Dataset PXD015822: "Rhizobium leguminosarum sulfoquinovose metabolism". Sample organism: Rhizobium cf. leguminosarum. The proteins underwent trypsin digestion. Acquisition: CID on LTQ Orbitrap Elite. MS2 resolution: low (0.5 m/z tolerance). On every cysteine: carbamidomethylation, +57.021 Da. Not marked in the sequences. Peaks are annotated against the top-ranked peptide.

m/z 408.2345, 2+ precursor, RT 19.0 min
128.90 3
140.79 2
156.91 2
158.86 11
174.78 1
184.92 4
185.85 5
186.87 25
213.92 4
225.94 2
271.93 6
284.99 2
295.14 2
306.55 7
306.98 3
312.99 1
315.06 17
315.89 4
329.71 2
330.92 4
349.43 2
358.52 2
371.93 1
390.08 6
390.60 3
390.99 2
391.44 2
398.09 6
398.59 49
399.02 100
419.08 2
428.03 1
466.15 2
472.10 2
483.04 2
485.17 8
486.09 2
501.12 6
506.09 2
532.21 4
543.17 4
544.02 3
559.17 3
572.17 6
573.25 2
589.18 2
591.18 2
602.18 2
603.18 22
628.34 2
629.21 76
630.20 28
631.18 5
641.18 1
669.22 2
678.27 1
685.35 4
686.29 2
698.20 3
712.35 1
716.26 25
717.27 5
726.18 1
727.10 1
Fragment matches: y3 (315.06), y5 (485.17), y6 (572.17), y7 (629.21), y8 (716.26), y8^2 (358.52), b2 (186.87), b6 (501.12), y8-H2O (698.20), b6-H2O (483.04), a2 (158.86), prec-H2O^2 (399.02), y5 13C (486.09), y6 13C (573.25), y7 13C (630.20), y8 13C (717.27)
Best candidate: VSGSGLPAK
Estimated probability: 65%
Not ruled out: VSGSGIPAK 30%
I/L variants: identical fragment masses.
Measured neutral mass: 814.454 Da